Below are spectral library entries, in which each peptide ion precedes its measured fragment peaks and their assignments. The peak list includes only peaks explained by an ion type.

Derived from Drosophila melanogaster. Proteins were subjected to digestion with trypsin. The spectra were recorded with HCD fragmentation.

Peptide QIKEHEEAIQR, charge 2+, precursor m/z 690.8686
175.12|306[y1+] 214.16|369[a2+] 224.14|228[b2-H2O+] 242.15|100[b2+]
303.18|126[y2+] 352.24|120[b3-H2O+] 482.27|119[b4-NH3+] 487.30|180[y4+]
499.29|69[b4+] 570.30|149[y9++] 616.34|228[y5+] 618.33|79[b5-H2O+]
619.33|98[b5-NH3+] 681.86|540[precursor-H2O++] 682.36|1000[precursor-NH3++] 745.39|376[y6+]
882.45|711[y7+] 965.47|64[b8+] 1011.49|530[y8+] 1139.59|463[y9+]
ID confidence: 99%

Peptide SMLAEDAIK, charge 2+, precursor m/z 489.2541
102.06|95[immonium E] 104.05|75[immonium M] 129.10|692[y1-H2O+] 130.09|232[y1-NH3+]
147.11|483[y1+] 191.09|1000[a2+] 219.08|598[b2+] 260.20|131[y2+]
316.11|161[int(AED)] 331.24|159[y3+] 387.15|255[int(AEDA)] 429.20|90[int(LAED)]
575.31|202[y5+] 646.34|713[y6+] 759.43|911[y7+]
ID confidence: 99%